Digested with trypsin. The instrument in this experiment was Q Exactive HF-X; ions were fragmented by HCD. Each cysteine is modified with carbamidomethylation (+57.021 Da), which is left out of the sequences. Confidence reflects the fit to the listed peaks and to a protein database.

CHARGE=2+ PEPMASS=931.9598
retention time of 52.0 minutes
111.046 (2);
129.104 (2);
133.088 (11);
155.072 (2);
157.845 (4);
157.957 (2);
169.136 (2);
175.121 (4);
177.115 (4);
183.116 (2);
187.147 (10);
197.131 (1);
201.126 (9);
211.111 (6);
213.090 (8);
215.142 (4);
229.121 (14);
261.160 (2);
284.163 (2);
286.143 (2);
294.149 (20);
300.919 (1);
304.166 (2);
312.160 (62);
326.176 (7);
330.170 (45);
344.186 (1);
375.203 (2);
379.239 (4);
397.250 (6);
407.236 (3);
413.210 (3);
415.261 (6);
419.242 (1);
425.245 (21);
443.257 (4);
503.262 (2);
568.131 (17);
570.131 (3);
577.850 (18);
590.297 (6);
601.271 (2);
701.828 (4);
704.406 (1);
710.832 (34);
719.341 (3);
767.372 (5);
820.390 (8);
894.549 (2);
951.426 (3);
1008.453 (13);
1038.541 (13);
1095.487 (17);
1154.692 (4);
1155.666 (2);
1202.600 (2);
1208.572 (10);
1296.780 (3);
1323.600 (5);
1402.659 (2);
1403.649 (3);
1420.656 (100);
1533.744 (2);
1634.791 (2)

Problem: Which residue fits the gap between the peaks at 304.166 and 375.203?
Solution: Delta = 71.037; match: alanine (A) (residue mass 71.037).

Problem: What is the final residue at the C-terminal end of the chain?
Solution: R = arginine.

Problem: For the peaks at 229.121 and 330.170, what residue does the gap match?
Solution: The peaks are 101.049 apart, matching threonine (T) with residue mass 101.048.

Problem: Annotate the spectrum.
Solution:
mz,ion
175.121,y1 +R
304.166,y2 +E
375.203,y3 +A
503.262,y4 +Q
590.297,y5 +S
719.341,y6 +E
820.390,y7 +T
951.426,y8 +M
1008.453,y9 +G
1095.487,y10 +S
1208.572,y11 +L
1323.600,y12 +D
1420.656,y13 +P
710.832,y13++
1533.744,y14 +I
767.372,y14++
1634.791,y15 +T
229.121,b2 +EV
330.170,b3 +T
443.257,b4 +I
701.828,y13-H2O++
211.111,b2-H2O
312.160,b3-H2O
425.245,b4-H2O
201.126,a2
415.261,a4
187.147,TI-CO internal
197.131,TI-H2O internal
213.090,PD internal
215.142,TI internal
326.176,IPD internal
413.210,PDLS internal
601.271,PDLSGM internal

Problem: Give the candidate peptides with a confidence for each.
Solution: EVTIPDLSGMTESQAER
Conf.: 99%

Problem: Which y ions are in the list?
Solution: y1, y2, y3, y4, y5, y6, y7, y8, y9, y10, y11, y12, y13, y14 and y15.

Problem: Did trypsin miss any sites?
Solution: The peptide contains none.

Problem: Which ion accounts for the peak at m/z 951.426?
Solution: Peak at m/z 951.426, assigned y8: the last 8 residues (MTESQAER), charge 1+.